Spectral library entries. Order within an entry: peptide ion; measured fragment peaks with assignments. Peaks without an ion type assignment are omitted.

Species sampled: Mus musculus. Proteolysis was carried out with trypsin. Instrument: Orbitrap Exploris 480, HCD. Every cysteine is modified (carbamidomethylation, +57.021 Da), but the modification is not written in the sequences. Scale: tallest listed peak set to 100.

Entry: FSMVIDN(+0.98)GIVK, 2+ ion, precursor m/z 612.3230
120.081 (67) "F immonium"
129.102 (9) "y1-H2O"
130.086 (2) "y1-NH3"
147.113 (7) "y1"
185.164 (3) "int VI-CO"
191.085 (4) "int SM-CO"
203.121 (21) "int MV-CO"
207.113 (30) "a2"
213.160 (3) "int VI"
217.098 (9) "b2-H2O"
219.080 (6) "int SM"
231.116 (10) "int MV"
235.108 (29) "b2"
246.182 (10) "y2"
286.140 (3) "int N(+0.98)GI"
318.149 (6) "int SMV"
348.138 (37) "b3-H2O"
359.266 (2) "y3"
366.148 (16) "b3"
385.209 (3) "int N(+0.98)GIV"
401.168 (4) "int IDN(+0.98)G"
416.287 (16) "y4"
437.223 (11) "a4"
465.216 (7) "b4"
531.314 (29) "y5"
646.341 (41) "y6"
741.420 (3) "y7-H2O"
759.425 (100) "y7"
840.483 (2) "y8-H2O"
858.494 (54) "y8"
989.534 (32) "y9"
1058.552 (2) "y10-H2O"
1076.567 (22) "y10"
Assignment confidence: very high

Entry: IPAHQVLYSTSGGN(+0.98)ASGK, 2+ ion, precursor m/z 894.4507
110.071 (18) "H immonium"
129.102 (19) "y1-H2O"
147.113 (14) "y1"
183.150 (11) "a2"
204.135 (27) "y2"
211.144 (11) "b2"
291.166 (54) "y3"
306.158 (11) "int PAH"
362.204 (88) "y4"
391.248 (25) "a4"
419.244 (35) "b4"
434.215 (25) "int PAHQ"
477.234 (30) "y5"
533.284 (24) "int PAHQV"
534.249 (19) "y6"
547.297 (41) "b5"
591.276 (24) "y7"
646.366 (85) "b6"
678.312 (38) "y8"
749.380 (9) "b15++"
753.865 (81) "y15++"
759.453 (40) "b7"
779.354 (18) "y9"
789.382 (15) "y16++"
837.911 (100) "y17++"
866.386 (77) "y10"
885.449 (37) "precursor-H2O++"
885.956 (49) "precursor-H2O++ iso1"
922.509 (43) "b8"
1029.452 (77) "y11"
1142.533 (87) "y12"
1241.598 (64) "y13"
1311.684 (14) "b13"
1369.683 (49) "y14"
1426.710 (33) "b14"
1577.771 (31) "y16"
Assignment confidence: very high

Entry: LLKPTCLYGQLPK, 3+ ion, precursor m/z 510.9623
129.102 (100) "y1-H2O"
130.086 (14) "y1-NH3"
136.076 (52) "Y immonium"
147.113 (21) "y1"
199.180 (25) "a2"
227.175 (10) "b2"
244.165 (33) "y2"
542.333 (28) "y5"
588.808 (9) "y10++"
652.858 (15) "y11++"
705.396 (34) "y6"
713.407 (12) "b6"
818.475 (13) "y7"
1176.613 (9) "y10"
Assignment confidence: very high

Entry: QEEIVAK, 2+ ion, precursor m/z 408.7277
129.102 (100) "y1-H2O"
130.086 (27) "y1-NH3"
147.113 (51) "y1"
200.140 (4) "y2-H2O"
215.139 (4) "int EI-CO"
218.150 (49) "y2"
230.114 (5) "a2"
240.098 (5) "b2-H2O"
241.082 (17) "b2-NH3"
243.135 (4) "int EI"
317.219 (30) "y3"
369.143 (6) "b3-H2O"
370.125 (12) "b3-NH3"
399.722 (64) "precursor-H2O++"
430.304 (12) "y4"
482.225 (15) "b4-H2O"
483.213 (7) "b4-NH3"
541.338 (7) "y5-H2O"
559.347 (17) "y5"
581.295 (13) "b5-H2O"
652.332 (8) "b6-H2O"
688.390 (5) "y6"
Assignment confidence: very high